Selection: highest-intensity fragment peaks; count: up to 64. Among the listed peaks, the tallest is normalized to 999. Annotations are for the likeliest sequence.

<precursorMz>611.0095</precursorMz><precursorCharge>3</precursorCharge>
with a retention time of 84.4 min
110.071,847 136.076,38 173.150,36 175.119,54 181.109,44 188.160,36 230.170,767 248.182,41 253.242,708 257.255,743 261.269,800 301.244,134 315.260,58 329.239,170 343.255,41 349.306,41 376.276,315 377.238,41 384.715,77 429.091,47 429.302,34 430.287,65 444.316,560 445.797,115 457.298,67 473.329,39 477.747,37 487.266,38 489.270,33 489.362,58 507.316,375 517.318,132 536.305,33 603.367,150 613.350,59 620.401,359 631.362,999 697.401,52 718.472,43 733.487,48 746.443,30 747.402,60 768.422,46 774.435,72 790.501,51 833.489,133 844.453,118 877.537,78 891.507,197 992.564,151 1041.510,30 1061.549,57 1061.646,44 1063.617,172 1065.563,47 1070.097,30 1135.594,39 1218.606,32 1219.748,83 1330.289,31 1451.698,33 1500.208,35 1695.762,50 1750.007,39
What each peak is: 376.276 is y(1), 507.316 is y(2), 620.401 is y(3), 733.487 is y(4), 790.501 is y(5), 877.537 is y(6), 992.564 is y(7), 329.239 is b(1), 430.287 is b(2), 517.318 is b(3), 631.362 is b(4), 768.422 is b(5), 384.715 is b(5)^2, 477.747 is b(7)^2, 1041.510 is b(8), 603.367 is y(3)-NH3, 613.350 is b(4)-H2O, 301.244 is a(1), 110.071 is H immonium, 230.170 is intact tag
Putative peptide: [TMT6plex]-VTSNHADSGIIMK[TMT6plex]
Reliability: firm
Mods: a TMT 6/10/11-plex tag on the N-terminus and a TMT 6/10/11-plex tag on K13
Chemical formula: C73[13C]8H137N19[15N]2O24S
Precursor mass error: -0.5 ppm
Share of listed intensity explained: 49%
Bond coverage: 12 of 12
Precursor neutral mass: 1830.007 Da
Order not fixed by the main ion series: none

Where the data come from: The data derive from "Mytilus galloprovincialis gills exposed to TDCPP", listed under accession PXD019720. Origin (species): Mytilus galloprovincialis. Conditions of this sample: run type: fraction series; material: gills; mixed conditions: control, solvent control (acetone) and TDCPP 10 µg/L at 7 and 28 days; extract: high pH reversed-phase peptide fraction; fraction: fraction 7. Proteolysis was carried out with trypsin. The experiment used LTQ Orbitrap Elite as its mass spectrometer.